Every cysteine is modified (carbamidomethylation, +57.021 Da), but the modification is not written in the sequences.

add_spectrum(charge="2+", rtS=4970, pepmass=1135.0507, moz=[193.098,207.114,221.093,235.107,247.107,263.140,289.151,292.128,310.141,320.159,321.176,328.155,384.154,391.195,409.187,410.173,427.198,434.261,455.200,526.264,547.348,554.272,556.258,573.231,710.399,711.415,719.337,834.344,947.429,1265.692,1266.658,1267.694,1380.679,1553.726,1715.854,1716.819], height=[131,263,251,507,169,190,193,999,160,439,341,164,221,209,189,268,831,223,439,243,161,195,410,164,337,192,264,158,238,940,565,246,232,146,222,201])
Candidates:
- AYGYVYTADPETLDYLISSK | 90%
Modified residues: none
Precursor error: +1.3 ppm
Explained intensity: 55%
Peak assignments: a2 (207.11) | b2 (235.11) | b3 (292.13) | GYV internal (320.16) | y3 (321.18) | YGY internal (384.15) | a4 (427.20) | y4 (434.26) | b4 (455.20) | a5 (526.26) | y5 (547.35) | b5 (554.27) | PETLD internal (556.26) | y6 (710.40) | y12 (1380.68) | y15 (1715.85)

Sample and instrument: The study's record names Streptococcus pneumoniae TIGR4 and Streptococcus pneumoniae D39. The sample: strain: TIGR4; genotype: wild type; material: cell lysate; extract: size-exclusion fractions 4-5, >10 kDa, SDS-PAGE band. Protease: trypsin. Measured on Q Exactive HF.